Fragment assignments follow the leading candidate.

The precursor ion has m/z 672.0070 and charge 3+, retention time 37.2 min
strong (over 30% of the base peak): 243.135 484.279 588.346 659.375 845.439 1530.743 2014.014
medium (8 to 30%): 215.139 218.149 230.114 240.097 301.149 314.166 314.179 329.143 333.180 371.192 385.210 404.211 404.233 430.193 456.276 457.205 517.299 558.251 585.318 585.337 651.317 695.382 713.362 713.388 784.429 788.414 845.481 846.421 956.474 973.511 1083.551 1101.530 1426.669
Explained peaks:
- 215.139: a2
- 218.149: y2
- 230.114: int. TQ
- 243.135: b2
- 301.149: int. TQA
- 314.166: b3
- 329.143: int. QAE
- 333.180: y3
- 371.192: int. EAAV
- 385.210: b4
- 404.211: y4
- 430.193: int. TQAE
- 457.205: int. QAEQ
- 484.279: b5
- 517.299: y5
- 585.318: b6
- 588.346: y6
- 651.317: y13++
- 659.375: y7
- 695.382: b7-H2O
- 713.388: b7
- 784.429: b8
- 788.414: y8
- 845.439: y9
- 956.474: y10-NH3
- 973.511: y10
- 1083.551: y11-H2O
- 1426.669: b14
- 1530.743: y15
- 2014.014: p
Candidate: LEAAVTQAEQQGEAALADAK (confidence 99%)
Formula: C84H140N24O33 | Monoisotopic mass: 2013.0015 Da | Precursor error: -1.1 ppm | Matched intensity: 88% | Bonds covered: 16 of 19 | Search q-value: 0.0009

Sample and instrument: Peptides were generated by digestion with trypsin. What were the spectra measured on? TripleTOF 5600.